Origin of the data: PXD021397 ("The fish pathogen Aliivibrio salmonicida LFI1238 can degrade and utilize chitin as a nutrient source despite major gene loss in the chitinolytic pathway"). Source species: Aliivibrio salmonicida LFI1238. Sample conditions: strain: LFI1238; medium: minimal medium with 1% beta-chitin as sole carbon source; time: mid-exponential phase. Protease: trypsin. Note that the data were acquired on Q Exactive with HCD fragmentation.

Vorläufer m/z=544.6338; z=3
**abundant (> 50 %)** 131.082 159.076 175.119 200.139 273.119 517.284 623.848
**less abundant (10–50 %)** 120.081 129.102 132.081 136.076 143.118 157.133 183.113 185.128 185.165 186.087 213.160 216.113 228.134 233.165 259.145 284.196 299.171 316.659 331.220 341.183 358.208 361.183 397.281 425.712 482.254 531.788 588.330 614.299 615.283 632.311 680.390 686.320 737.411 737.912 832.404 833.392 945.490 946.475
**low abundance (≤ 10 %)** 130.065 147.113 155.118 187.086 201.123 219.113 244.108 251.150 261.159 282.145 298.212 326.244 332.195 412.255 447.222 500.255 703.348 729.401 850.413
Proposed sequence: SANIALVLFADGERR
Confidence: almost certain
Modifications: none; Formula: C71H118N22O22; Theoretical neutral mass: 1630.8791 Da; Error: +0.3 ppm; Intensity explained: 86%; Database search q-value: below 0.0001; Order taken from the database: S1-A2, G12-E13
Fragment annotation:
- 131.082: a2+
- 623.848: y11++
- 175.119: y1+
- 159.076: b2+
- 200.139: int(NI-CO)
- 517.284: y4+
- 273.119: b3+
- 588.330: y10++
- 185.128: int(IA)
- 259.145: y4++
- 120.081: imm F
- 531.788: y9++
- 284.196: int(ALV)
- 331.220: y2+
- 185.165: int(LV-CO)
- 228.134: int(NI)
- 737.912: y13++ M+1
- 737.411: y13++
- 299.171: int(ANI)
- 482.254: y8++
- 213.160: int(LV)
- 680.390: y12++
- 157.133: int(IA-CO)
- 316.659: y5++
- 614.299: y5-H2O+
- 833.392: y7-NH3+
- 632.311: y5+
- 946.475: y8-NH3+
- 233.165: int(LF-CO)
- 425.712: y7++
- 186.087: int(AN)
- 397.281: int(IALV)
- 686.320: y6-NH3+
- 832.404: y7-H2O+
- 615.283: y5-NH3+
- 945.490: y8-H2O+
- 219.113: int(FA)
- 412.255: int(NIAL)
- 500.255: y4-NH3+
- 298.212: int(IAL)
- 447.222: int(LFAD)
- 332.195: int(LFA)
- 703.348: y6+
- 261.159: int(LF)
- 850.413: y7+
- 326.244: int(LVL)